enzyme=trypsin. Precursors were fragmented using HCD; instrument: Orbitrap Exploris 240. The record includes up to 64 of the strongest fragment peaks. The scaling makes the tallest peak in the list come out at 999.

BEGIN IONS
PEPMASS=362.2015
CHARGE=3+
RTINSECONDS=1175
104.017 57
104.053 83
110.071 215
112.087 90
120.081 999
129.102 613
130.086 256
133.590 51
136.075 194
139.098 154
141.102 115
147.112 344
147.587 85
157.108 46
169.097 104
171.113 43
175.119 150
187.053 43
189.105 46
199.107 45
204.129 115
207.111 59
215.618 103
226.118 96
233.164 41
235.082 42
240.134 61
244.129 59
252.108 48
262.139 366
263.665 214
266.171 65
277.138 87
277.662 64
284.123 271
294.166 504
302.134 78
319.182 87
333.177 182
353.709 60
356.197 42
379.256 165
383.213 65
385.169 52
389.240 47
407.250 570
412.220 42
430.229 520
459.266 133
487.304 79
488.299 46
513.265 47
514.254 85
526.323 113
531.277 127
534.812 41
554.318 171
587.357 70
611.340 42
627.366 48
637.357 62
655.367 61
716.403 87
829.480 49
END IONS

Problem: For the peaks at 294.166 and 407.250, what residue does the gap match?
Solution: Observed difference: 113.084. Matching residue: leucine or isoleucine (L/I). Residue mass: 113.084.

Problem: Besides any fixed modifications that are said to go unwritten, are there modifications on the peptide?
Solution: No.

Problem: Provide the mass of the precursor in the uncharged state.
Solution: 1083.583 Da, calculated as (m/z − 1.00728) × 3.

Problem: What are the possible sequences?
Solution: RHLFTPADK (very high)

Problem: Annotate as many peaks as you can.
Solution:
110.07 imm(H)
112.09 imm(R-NH3)
120.08 imm(F)
129.10 y(1)-H2O
130.09 y(1)-NH3
141.10 PA-CO internal
147.11 y(1)
147.59 b(2)++
169.10 PA internal
171.11 TP-CO internal
199.11 TP internal
204.13 b(3)++
215.62 y(4)++
244.13 y(2)-H2O
262.14 y(2)
266.17 a(2)
277.14 b(2)-NH3
277.66 b(4)++
284.12 PAD internal
294.17 b(2)
319.18 b(5)-H2O++
333.18 y(3)
356.20 precursor-H2O+++
379.26 a(3)
385.17 TPAD internal
389.24 b(3)-H2O
407.25 b(3)
412.22 y(4)-H2O
430.23 y(4)
513.27 y(5)-H2O
514.25 y(5)-NH3
526.32 a(4)
531.28 y(5)
554.32 b(4)
627.37 a(5)
637.36 b(5)-H2O
655.37 b(5)

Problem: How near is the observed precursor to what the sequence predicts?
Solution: A theoretical m/z of 362.2015 puts the error at +0.1 ppm.

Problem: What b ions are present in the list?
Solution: b2, b3, b4 and b5.

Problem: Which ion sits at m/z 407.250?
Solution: m/z 407.250 is assigned as b(3), that is, the first 3 residues (RHL), charge 1+.